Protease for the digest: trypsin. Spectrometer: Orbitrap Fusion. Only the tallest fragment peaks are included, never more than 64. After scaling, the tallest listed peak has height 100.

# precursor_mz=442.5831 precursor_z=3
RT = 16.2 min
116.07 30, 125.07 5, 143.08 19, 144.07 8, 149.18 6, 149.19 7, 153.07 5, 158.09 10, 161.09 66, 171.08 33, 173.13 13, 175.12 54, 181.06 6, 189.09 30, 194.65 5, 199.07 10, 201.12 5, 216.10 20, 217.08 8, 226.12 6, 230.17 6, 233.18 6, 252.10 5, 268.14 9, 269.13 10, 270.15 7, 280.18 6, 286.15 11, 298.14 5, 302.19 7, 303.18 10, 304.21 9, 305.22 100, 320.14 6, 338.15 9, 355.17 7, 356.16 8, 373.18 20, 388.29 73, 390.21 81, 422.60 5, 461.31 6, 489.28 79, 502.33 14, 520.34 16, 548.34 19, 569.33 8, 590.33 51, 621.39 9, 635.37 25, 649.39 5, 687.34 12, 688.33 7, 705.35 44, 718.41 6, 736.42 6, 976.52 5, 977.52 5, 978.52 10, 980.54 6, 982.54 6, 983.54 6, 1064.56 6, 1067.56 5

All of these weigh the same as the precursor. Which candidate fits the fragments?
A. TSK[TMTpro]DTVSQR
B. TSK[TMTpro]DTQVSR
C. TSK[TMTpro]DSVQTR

Answer: A, TSK[TMTpro]DTVSQR. Totals of matched b and y ions: 10 for A, 8 for B and 7 for C.

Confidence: confident
Peaks accounted for: 175.12 = y1; 303.18 = y2; 390.21 = y3; 489.28 = y4; 590.33 = y5; 705.35 = y6; 569.33 = y7++; 189.09 = b2; 621.39 = b3; 736.42 = b4; 158.09 = y1-NH3; 286.15 = y2-NH3; 373.18 = y3-NH3; 687.34 = y6-H2O; 688.33 = y6-NH3; 171.08 = b2-H2O; 302.19 = b3-H2O++; 718.41 = b4-H2O; 161.09 = a2; 173.13 = int. TV-CO; 199.07 = int. DT-H2O; 201.12 = int. TV; 216.10 = int. SQ; 217.08 = int. DT; 502.33 = int. SK[TMTpro]-H2O; 520.34 = int. SK[TMTpro]; 548.34 = int. K[TMTpro]D; 635.37 = int. SK[TMTpro]D; 649.39 = int. K[TMTpro]DT; 305.22 = tag ion